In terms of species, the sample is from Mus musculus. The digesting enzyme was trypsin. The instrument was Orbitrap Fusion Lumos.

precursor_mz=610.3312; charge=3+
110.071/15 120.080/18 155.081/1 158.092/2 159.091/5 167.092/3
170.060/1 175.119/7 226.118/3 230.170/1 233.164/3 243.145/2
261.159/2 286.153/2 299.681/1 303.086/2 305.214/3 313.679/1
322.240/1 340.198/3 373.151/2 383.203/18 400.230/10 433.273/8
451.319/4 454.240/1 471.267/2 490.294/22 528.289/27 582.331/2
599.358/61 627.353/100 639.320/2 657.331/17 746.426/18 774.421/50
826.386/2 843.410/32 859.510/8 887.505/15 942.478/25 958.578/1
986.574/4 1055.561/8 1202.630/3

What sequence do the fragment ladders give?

Precursor: m/z 610.3312; charge: 3+; neutral mass: 1827.972 Da.

y series, read from the C-terminus, beginning at water plus a proton (19.018):
y1 175.119: +156.101 = R
y 400.230: +225.111 = a mass that would fit P + Q
y 471.267: +71.037 = A
y 528.289: +57.022 = G
y 657.331: +129.042 = E
y 843.410: +186.079 = W
y 942.478: +99.068 = V
y 1055.561: +113.083 = L/I
y 1202.630: +147.069 = F
The last y ion falls 626.35 short of MH+, which corresponds to a gap that this step does not resolve

Starting from a proton (1.007), the b series reads from the N-terminus:
b1 433.273: +432.266 = Q with the terminal +304.21
b2 490.294: +57.021 = G
b3 627.353: +137.059 = H
b4 774.421: +147.068 = F
b5 887.505: +113.084 = L/I
b6 986.574: +99.069 = V

Sequence with mass gaps: [+304.2071]-QGHFLVWEGA[225.111]R. L = Leu or Ile.

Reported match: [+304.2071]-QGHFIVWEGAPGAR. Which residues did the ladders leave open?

The gap of 225.111 is PGA, calculated 225.111.
Its calculated mass is 1827.970 Da, and the precursor gives 1827.972.

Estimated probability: 0.99
Fragment ions:
* 175.119 = y1+
* 400.230 = y4+
* 471.267 = y5+
* 528.289 = y6+
* 657.331 = y7+
* 843.410 = y8+
* 942.478 = y9+
* 1055.561 = y10+
* 1202.630 = y11+
* 433.273 = b1+
* 490.294 = b2+
* 627.353 = b3+
* 774.421 = b4+
* 887.505 = b5+
* 986.574 = b6+
* 158.092 = y1-NH3+
* 286.153 = y3-NH3+
* 383.203 = y4-NH3+
* 454.240 = y5-NH3+
* 639.320 = y7-H2O+
* 826.386 = y8-NH3+
* 599.358 = a3+
* 746.426 = a4+
* 859.510 = a5+
* 958.578 = a6+
* 155.081 = int. PG
* 226.118 = int. GAP
* 233.164 = int. FI-CO
* 261.159 = int. FI
* 373.151 = int. WEG
* 110.071 = imm(H)
* 120.080 = imm(F)
* 159.091 = imm(W)
* 305.214 = intact tag